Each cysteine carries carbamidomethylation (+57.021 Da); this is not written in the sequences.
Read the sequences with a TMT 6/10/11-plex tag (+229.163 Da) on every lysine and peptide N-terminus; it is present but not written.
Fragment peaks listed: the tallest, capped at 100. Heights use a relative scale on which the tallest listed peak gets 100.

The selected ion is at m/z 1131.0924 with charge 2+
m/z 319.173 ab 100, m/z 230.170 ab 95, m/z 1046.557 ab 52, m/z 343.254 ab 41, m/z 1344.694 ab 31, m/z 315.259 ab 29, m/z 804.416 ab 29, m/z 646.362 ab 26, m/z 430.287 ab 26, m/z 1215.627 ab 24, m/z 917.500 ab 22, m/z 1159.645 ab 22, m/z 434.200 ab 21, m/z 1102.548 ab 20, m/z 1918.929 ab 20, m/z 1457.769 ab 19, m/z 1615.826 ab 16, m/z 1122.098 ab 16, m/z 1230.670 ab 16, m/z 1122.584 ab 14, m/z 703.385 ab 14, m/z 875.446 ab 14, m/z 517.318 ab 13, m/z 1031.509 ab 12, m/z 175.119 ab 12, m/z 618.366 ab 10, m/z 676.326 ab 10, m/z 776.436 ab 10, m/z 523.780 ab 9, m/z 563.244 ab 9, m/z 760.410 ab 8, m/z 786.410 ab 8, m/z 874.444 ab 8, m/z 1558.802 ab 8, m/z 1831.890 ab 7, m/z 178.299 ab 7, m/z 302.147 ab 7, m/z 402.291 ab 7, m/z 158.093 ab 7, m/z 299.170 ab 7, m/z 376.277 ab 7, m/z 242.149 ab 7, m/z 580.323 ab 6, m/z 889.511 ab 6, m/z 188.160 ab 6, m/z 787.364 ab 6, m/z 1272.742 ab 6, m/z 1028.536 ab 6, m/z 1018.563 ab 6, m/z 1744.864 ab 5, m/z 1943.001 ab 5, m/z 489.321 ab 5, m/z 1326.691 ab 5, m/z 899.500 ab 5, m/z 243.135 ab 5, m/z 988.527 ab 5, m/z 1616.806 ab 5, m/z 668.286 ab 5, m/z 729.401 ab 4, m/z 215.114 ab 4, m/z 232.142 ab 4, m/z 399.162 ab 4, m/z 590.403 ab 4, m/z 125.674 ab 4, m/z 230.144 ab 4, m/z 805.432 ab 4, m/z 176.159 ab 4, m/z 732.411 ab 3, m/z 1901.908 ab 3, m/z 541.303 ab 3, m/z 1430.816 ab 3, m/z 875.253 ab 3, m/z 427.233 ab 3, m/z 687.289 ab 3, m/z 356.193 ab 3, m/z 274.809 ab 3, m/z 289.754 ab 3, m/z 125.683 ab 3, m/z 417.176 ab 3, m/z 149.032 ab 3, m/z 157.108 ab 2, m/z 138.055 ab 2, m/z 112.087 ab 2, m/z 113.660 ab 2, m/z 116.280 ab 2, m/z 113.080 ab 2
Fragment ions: 175.119 (y1) | 232.142 (y2) | 319.173 (y3) | 434.200 (y4) | 563.244 (y5) | 676.326 (y6) | 1031.509 (y9) | 1102.548 (y10) | 1215.627 (y11) | 1457.769 (y13) | 1558.802 (y14) | 1615.826 (y15) | 1744.864 (y16) | 1831.890 (y17) | 1918.929 (y18) | 343.254 (b1) | 430.287 (b2) | 517.318 (b3) | 646.362 (b4) | 703.385 (b5) | 804.416 (b6) | 917.500 (b7) | 1046.557 (b8) | 1159.645 (b9) | 1230.670 (b10) | 1943.001 (b16) | 157.108 (y1-H2O) | 158.093 (y1-NH3) | 215.114 (y2-NH3) | 302.147 (y3-NH3) | 417.176 (y4-NH3) | 787.364 (y7-NH3) | 1901.908 (y18-NH3) | 786.410 (b6-H2O) | 899.500 (b7-H2O) | 1028.536 (b8-H2O) | 1326.691 (b11-H2O) | 315.259 (a1) | 402.291 (a2) | 489.321 (a3) | 618.366 (a4) | 776.436 (a6) | 1018.563 (a8) | 1122.098 (parent-H2O^2) | 1122.584 (parent-NH3^2) | 242.149 (internal IQ) | 243.135 (internal LE) | 299.170 (internal IAN) | 356.193 (internal NIQ) | 112.087 (imm R-NH3) | 230.170 (cleaved tag)
Top hit: LSSEGTLEIANIQIEDSGR - firm, 99%
Precursor error: -2.1 ppm
Explained intensity: 82%
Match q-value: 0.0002
Species: Mus musculus
Neutral mass: 2260.170 Da
Stretches of unproven order: N11-Q13

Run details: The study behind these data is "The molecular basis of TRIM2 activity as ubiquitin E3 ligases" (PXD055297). The study's record names Homo sapiens and Mus musculus. Sample conditions: method: TMT isobaric labelling, high pH reversed-phase fractionation, nanoLC-MS/MS DDA; fraction: fraction 10. Enzyme used for proteolysis: trypsin. Fragmentation | HCD.